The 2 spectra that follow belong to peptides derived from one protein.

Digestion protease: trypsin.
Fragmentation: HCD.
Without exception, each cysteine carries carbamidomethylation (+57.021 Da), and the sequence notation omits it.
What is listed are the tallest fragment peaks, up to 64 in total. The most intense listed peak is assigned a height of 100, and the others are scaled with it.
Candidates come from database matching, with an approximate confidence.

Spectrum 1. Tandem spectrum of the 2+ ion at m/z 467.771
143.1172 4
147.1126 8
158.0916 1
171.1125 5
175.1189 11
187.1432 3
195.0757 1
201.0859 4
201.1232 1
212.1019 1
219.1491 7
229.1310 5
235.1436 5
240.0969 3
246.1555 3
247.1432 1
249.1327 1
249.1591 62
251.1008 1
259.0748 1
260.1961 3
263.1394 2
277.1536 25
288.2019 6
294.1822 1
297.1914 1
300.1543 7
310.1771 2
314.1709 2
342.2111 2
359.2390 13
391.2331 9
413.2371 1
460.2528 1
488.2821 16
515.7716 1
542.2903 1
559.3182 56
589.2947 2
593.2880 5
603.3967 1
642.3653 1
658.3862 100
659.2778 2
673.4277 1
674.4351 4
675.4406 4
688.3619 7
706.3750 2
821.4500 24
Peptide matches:
  LYVAEIAR | secure, 99%
What each peak is:
mz,ion
658.39,y6
249.16,a2
559.32,y5
277.15,b2
821.45,y7
488.28,y4
359.24,y3
175.12,y1
300.15,internal VAE
235.14,internal YV-CO
171.11,internal VA
229.13,y2-NH3
201.09,internal AE
143.12,internal VA-CO
246.16,y2
314.17,internal AEI
263.14,internal YV
342.21,y3-NH3
158.09,y1-NH3
413.24,internal VAEI
542.29,y5-NH3

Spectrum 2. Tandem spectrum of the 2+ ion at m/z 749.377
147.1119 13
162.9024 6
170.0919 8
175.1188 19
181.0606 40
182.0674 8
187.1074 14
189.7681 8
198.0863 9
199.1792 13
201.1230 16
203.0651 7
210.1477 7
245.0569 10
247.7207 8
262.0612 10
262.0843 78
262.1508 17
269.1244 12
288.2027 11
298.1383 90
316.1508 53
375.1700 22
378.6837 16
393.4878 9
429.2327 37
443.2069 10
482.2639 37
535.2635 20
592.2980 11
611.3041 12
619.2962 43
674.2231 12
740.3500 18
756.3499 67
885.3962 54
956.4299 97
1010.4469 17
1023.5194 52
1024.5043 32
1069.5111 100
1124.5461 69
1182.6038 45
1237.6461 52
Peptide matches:
  DSIILAEHGSWNR | secure, 99%
What each peak is:
mz,ion
1069.51,y9
956.43,y8
298.14,b3-H2O
756.35,y6
885.40,y7
316.15,b3
1023.52,b10
1182.60,y10
619.30,y5
429.23,b4
535.26,y9 2+
175.12,y1
201.12,internal SI
378.68,y6 2+
443.21,y7 2+
203.07,b2
Looks chimeric with: NM[Oxidation]LTGQNLESTFK [z=2] - y1 147.11, b2 262.08, b3 375.17, y4 482.26, y5 611.30, y11 1237.65

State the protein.
L-sorbosone dehydrogenase (B9G79_13655, A0A1Z3NAT6, Bdellovibrio bacteriovorus).

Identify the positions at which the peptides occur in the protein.
LYVAEIAR (93-100), DSIILAEHGSWNR (278-290).

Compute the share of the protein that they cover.
A total of 21 of 357 residues (6%).